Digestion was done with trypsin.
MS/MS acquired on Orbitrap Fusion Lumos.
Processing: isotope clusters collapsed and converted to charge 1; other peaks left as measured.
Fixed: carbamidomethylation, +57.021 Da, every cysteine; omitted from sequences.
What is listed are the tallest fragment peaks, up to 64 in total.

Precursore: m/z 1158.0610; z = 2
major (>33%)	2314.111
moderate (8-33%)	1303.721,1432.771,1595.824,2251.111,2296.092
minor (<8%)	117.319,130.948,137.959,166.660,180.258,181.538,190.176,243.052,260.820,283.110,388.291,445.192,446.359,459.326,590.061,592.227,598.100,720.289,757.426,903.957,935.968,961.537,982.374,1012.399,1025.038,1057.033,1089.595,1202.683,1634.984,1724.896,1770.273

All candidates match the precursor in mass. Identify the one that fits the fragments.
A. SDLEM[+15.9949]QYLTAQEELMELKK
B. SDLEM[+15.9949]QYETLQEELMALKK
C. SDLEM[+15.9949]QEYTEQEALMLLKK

Chosen: B (SDLEM[+15.9949]QYETLQEELMALKK).

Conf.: 0.99
Fragment annotation:
m/z 388.291: y3 +LKK
m/z 459.326: y4 +A
m/z 961.537: y8
m/z 1089.595: y9 +Q
m/z 1202.683: y10 +L
m/z 1303.721: y11 +T
m/z 1432.771: y12 +E
m/z 1595.824: y13 +Y
m/z 935.968: y15^2 +M[+15.9949]Q
m/z 1057.033: y17^2 +LE
m/z 445.192: b4
m/z 592.227: b5 +M[+15.9949]
m/z 720.289: b6 +Q
m/z 1012.399: b8 +YE